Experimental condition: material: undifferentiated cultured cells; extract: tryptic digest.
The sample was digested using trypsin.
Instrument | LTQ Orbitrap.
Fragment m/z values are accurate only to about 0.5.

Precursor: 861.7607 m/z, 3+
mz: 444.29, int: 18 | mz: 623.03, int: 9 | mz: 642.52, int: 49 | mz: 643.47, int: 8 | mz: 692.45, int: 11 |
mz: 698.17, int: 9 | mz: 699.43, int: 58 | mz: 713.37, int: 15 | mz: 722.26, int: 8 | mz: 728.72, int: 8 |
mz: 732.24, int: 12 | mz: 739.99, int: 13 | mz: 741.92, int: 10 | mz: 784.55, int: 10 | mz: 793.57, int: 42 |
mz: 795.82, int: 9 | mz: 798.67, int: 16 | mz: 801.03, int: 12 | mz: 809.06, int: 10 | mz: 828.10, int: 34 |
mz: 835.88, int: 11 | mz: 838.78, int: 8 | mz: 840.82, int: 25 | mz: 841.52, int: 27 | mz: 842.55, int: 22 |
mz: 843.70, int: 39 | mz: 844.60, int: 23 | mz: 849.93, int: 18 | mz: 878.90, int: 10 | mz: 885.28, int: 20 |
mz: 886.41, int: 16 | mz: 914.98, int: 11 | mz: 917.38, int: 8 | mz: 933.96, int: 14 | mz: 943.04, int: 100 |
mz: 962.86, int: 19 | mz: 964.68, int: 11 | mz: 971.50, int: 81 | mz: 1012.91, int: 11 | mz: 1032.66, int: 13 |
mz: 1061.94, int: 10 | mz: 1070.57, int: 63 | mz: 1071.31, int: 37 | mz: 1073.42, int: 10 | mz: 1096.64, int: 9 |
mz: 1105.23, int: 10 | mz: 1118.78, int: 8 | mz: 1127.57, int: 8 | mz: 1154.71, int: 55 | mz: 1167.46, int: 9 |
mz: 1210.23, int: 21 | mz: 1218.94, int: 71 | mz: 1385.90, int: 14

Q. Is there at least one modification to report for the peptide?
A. None to report.

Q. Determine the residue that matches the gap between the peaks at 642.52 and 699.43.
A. Here the gap is 56.91, a match for glycine (G) with its residue mass of 57.02.

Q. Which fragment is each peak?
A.
444.29 → y4
642.52 → y6
643.47 → y6 isotope
699.43 → y7
728.72 → b13++
784.55 → b14-H2O++
793.57 → b14++
828.10 → y23+++ or y8
849.93 → b15++
878.90 → b16++
885.28 → y9
933.96 → b17-H2O++
943.04 → b17++
971.50 → b18++
1070.57 → b20++
1127.57 → y11
1154.71 → b22++
1210.23 → b23-H2O++
1218.94 → b23++
1385.90 → b12

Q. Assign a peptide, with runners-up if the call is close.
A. TAQEEEDLDKLLAELGEGPTPAEK
ID confidence: firm, 99%
Alternative assignments: none

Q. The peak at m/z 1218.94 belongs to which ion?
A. Peak at m/z 1218.94, assigned b23++: the first 23 residues (TAQEEEDLDKLLAELGEGPTPAE), charge 2+.

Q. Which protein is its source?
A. Eukaryotic translation initiation factor 5B (OsJ_19759, B9FJ04), residues 319 to 342; number of other genes with the same peptide: 2.

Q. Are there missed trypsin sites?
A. Yes: after K10 (1 in all).

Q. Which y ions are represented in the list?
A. y4, y6, y7, y9 and y11.